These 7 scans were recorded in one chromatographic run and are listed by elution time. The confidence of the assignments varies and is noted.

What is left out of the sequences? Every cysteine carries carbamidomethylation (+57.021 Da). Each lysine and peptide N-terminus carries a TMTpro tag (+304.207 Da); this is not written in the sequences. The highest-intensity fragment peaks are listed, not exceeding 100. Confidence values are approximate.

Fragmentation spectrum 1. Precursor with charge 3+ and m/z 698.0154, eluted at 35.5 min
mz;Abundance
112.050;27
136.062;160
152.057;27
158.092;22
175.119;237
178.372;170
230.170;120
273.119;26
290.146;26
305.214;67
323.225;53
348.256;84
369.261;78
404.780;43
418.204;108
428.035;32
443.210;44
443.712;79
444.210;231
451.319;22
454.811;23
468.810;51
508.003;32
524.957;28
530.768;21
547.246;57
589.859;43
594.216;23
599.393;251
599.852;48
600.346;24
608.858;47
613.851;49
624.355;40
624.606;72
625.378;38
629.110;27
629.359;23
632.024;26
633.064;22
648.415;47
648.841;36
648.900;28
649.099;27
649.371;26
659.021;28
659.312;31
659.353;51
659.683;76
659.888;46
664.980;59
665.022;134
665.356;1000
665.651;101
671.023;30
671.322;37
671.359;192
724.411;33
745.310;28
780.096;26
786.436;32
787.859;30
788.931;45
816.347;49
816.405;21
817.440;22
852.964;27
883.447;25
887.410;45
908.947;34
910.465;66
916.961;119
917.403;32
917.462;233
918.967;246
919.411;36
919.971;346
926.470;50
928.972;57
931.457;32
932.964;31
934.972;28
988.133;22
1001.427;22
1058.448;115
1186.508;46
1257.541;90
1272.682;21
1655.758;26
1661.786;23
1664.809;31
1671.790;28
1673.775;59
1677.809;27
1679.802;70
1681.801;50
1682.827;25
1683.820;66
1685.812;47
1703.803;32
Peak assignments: y(1)-NH3 158.092, y(1) 175.119, y(2)-NH3 273.119, y(2) 290.146, intact tag 305.214, b(1)^2 369.261, b(2)^2 404.780, y(4) 418.204, b(3)^2 468.810, y(5) 547.246, b(6)^2 589.859, b(7)^2 625.378, b(8)-H3PO4^2 659.888, parent-H3PO4^3 665.356, b(9)-H3PO4^2 724.411, y(7)-H3PO4 745.310, b(10)-H3PO4^2 788.931, y(8)-H3PO4 816.347, b(11)-H3PO4^2 817.440, b(12)-H3PO4^2 852.964, y(10)-H3PO4 1001.427, y(11)-H3PO4 1058.448, y(12)-H3PO4 1186.508, y(13)-H3PO4 1257.541
Candidates:
1) KAQGGQAS[+79.9663]EEGADR [99%]
Chemical formula: C70[13C]14H141N22[15N]4O33P; Error: +0.0 ppm; Bonds covered: 9 of 13

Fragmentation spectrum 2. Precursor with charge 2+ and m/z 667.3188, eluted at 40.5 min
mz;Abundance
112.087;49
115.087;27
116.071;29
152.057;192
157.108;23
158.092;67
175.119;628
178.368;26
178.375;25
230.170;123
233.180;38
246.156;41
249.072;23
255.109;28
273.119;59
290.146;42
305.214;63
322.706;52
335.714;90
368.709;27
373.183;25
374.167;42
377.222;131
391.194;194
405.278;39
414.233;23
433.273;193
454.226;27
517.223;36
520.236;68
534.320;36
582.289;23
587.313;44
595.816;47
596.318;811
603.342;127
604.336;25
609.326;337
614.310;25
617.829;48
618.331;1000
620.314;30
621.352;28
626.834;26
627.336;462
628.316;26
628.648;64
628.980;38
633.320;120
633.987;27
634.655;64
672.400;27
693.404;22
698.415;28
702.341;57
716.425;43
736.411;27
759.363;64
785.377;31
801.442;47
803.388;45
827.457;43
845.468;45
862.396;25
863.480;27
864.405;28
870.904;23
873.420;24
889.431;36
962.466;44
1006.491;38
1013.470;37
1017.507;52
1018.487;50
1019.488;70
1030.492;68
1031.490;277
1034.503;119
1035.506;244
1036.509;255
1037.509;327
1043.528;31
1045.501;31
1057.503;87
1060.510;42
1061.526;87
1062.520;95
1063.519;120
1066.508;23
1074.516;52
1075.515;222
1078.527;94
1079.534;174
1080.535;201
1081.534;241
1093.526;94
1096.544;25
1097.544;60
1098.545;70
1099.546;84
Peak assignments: R-NH3 immonium 112.087, y(1)-H2O 157.108, y(1)-NH3 158.092, y(1) 175.119, y(2)-NH3 273.119, y(2) 290.146, intact tag 305.214, y(3)-H2O 373.183, y(3)-NH3 374.167, y(3) 391.194, a(1) 405.278, b(1) 433.273, y(4) 520.236, b(2) 534.320, b(3)-H3PO4 603.342, parent-H3PO4^2 618.331, y(5) 633.320, y(6)-H3PO4 702.341, b(4)-H3PO4 716.425, y(7)-H3PO4 803.388, b(5)-H3PO4 845.468
Candidates:
1) QTS[+79.9663]IETDR [99%]
Chemical formula: C45[13C]7H90N13[15N]2O23P; Error: -1.3 ppm; Bonds covered: 7 of 7

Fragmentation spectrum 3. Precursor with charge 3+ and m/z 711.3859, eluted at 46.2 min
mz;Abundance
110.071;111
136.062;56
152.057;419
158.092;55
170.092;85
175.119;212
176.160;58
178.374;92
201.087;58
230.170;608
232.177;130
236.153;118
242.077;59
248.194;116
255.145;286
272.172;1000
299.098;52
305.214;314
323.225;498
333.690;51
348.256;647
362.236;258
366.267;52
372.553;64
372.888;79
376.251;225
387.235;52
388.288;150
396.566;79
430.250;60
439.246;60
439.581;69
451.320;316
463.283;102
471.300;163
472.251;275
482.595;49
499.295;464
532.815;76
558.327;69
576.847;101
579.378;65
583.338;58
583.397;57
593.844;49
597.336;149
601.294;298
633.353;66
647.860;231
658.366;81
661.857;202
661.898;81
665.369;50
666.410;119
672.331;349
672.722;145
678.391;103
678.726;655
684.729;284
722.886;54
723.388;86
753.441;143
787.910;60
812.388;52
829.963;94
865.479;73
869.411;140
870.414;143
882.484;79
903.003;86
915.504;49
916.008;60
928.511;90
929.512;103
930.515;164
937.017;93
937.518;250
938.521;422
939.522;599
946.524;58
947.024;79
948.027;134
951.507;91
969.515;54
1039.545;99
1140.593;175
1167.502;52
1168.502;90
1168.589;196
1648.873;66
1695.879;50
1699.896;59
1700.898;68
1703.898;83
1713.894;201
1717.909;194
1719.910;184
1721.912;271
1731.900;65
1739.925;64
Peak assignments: intact tag 305.214, a(1) 348.256, b(1) 376.251, y(1) 451.320, b(2) 463.283, b(6)-H3PO4^2 576.847, y(2) 579.378, b(4)-H3PO4 633.353, y(3) 666.410, parent-H3PO4^3 678.726, y(4) 753.441, y(10)-H3PO4^2 829.963, y(5) 882.484, y(6)-H2O 951.507, y(6) 969.515
Candidates:
1) AST[+79.9663]SKSESSQK [50%]
2) ASTS[+79.9663]KSESSQK [40%]
Same sequence; the site is what is uncertain.

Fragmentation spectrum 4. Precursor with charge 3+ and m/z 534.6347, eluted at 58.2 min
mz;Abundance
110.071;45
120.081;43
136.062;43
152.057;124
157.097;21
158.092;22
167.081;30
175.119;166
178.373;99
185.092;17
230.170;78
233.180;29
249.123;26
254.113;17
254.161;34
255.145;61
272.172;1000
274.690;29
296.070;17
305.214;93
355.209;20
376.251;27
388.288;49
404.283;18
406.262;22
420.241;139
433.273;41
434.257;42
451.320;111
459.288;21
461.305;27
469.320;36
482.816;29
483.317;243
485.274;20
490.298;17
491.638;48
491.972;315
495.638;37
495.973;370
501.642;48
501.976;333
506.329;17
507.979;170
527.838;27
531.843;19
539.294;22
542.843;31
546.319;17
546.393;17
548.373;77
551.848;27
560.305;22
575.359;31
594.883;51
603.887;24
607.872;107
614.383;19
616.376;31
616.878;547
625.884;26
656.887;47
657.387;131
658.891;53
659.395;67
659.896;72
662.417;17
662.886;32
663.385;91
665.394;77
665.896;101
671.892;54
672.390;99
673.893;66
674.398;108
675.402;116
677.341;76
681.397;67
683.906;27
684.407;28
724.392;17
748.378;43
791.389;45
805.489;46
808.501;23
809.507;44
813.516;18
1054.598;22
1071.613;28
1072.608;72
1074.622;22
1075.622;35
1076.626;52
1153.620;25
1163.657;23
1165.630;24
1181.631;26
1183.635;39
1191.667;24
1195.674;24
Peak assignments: y(1)-NH3 158.092, y(1) 175.119, y(2)-H2O 254.161, y(2)-NH3 255.145, y(2) 272.172, intact tag 305.214, y(3)-H3PO4 355.209, b(1) 420.241, b(3)^2 483.317, parent-H3PO4^3 501.976, b(4)^2 531.843, y(5)-H3PO4 539.294, y(7)-H3PO4^2 542.843, b(5)^2 575.359, b(6)-H3PO4^2 616.878, y(7)-NH3 1165.630
Candidates:
1) DLKPST[+79.9663]PR [99%]
Chemical formula: C55[13C]14H119N14[15N]4O22P; Error: -0.8 ppm; Bonds covered: 6 of 7

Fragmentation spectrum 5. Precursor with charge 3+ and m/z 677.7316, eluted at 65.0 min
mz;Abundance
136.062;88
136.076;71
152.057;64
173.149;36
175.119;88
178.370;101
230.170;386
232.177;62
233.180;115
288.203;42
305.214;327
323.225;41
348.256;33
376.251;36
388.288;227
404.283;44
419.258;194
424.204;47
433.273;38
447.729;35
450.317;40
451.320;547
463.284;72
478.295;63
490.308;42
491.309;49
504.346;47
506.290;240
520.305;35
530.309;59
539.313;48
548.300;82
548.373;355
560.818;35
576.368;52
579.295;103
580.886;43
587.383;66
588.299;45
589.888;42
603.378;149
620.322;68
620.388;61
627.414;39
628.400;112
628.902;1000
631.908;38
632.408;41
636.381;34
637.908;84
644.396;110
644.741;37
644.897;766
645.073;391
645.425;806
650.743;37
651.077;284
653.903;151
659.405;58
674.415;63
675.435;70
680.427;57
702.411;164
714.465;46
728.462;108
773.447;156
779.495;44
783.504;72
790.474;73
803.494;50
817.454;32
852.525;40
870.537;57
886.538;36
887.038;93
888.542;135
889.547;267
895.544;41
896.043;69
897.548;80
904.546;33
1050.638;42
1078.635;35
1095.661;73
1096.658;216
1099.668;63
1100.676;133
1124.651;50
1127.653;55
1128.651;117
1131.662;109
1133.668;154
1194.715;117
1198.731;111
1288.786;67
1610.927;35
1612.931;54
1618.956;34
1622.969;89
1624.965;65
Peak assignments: intact tag 305.214, b(1) 419.258, y(1) 451.320, a(2) 478.295, b(2) 506.290, y(2) 548.373, y(5)-H3PO4^2 580.886, b(6)^2 603.378, y(3)-H2O 627.414, y(3)-NH3 628.400, b(7)-H3PO4^2 644.897, parent-H3PO4^3 645.073, y(3) 645.425, a(4) 674.415, b(4) 702.411, y(8)-H3PO4^2 714.465, y(4)-H3PO4 728.462, b(5) 773.447, b(7)-H3PO4 1288.786, y(9) 1612.931
Candidates:
1) NSPVAKT[+79.9663]PPK [99%]
Chemical formula: C70[13C]21H155N16[15N]6O26P; Error: -0.9 ppm; Bonds covered: 8 of 9

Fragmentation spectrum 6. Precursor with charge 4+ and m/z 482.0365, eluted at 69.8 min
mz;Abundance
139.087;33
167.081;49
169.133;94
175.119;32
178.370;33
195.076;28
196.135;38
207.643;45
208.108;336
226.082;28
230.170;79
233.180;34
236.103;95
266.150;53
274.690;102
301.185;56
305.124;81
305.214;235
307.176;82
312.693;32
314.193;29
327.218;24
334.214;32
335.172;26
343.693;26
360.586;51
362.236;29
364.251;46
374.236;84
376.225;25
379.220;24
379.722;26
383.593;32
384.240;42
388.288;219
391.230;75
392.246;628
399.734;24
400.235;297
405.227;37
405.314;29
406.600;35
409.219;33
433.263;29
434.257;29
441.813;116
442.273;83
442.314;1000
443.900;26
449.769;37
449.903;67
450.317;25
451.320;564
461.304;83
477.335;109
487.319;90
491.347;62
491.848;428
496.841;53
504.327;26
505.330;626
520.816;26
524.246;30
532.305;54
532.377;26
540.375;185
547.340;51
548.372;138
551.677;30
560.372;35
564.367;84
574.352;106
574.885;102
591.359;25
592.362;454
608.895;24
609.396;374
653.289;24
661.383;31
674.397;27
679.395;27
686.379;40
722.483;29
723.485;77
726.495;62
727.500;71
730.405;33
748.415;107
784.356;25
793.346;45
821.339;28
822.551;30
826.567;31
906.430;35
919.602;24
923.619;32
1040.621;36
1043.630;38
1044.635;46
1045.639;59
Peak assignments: intact tag 305.214, y(4)^3 360.586, a(1) 364.251, b(1) 392.246, y(2)^2 442.314, y(1) 451.320, a(2) 477.335, b(2)-H2O 487.319, y(3)^2 491.848, b(2) 505.330, int. VK 532.377, y(4)^2 540.375, a(3) 564.367, b(3)-H2O 574.352, y(5)-H3PO4^2 574.885, b(3) 592.362, b(4)-H2O 661.383, b(4) 679.395, b(5)-H3PO4 748.415
Candidates:
1) SLSSS[+79.9663]PVKK [99%]
Chemical formula: C64[13C]21H149N14[15N]6O26P; Error: -2.4 ppm; Bonds covered: 8 of 8

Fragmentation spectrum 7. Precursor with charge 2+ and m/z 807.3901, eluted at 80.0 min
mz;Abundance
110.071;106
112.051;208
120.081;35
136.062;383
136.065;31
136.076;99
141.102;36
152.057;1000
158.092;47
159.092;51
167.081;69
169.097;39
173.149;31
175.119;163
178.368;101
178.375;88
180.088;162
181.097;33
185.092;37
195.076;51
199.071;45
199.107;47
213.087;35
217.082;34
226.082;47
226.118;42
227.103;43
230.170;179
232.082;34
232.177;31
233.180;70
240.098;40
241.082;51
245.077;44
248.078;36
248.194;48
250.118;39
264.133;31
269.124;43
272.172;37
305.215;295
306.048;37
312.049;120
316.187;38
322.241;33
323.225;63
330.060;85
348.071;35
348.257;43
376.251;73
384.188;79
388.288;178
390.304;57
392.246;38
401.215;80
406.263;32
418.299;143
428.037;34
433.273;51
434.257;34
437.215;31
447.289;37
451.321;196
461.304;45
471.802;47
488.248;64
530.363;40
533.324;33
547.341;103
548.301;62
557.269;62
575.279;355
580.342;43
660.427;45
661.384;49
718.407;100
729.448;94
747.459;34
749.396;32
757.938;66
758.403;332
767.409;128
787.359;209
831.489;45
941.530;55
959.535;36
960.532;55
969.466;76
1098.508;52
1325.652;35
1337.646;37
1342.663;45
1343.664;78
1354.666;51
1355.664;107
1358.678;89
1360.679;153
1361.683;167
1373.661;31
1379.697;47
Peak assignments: y(1)-NH3 158.092, y(1) 175.119, intact tag 305.215, y(3)-NH3 384.188, a(1) 390.304, y(3) 401.215, b(1) 418.299, y(4) 488.248, b(2) 547.341, y(5)-H2O 557.269, y(5) 575.279, b(3) 660.427, b(4)-H3PO4 729.448, parent-H3PO4^2 758.403, y(7) 787.359, b(6)-H3PO4 941.530, y(9)-H3PO4 969.466, y(10)-H3PO4 1098.508
Candidates:
1) LEIS[+79.9663]PDSSPER [99%]
Chemical formula: C59[13C]7H110N15[15N]2O27P; Error: -0.9 ppm; Bonds covered: 8 of 10

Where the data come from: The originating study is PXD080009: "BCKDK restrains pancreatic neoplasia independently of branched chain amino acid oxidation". Source species: Mus musculus. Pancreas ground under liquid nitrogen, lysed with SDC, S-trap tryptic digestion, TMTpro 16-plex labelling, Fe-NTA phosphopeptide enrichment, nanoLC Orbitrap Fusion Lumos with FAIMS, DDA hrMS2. Sample details: material: pancreas tissue; extract: phosphopeptide enrichment (Fe-NTA). Protease used: trypsin. Acquisition details: instrument Orbitrap Fusion Lumos, fragmentation HCD.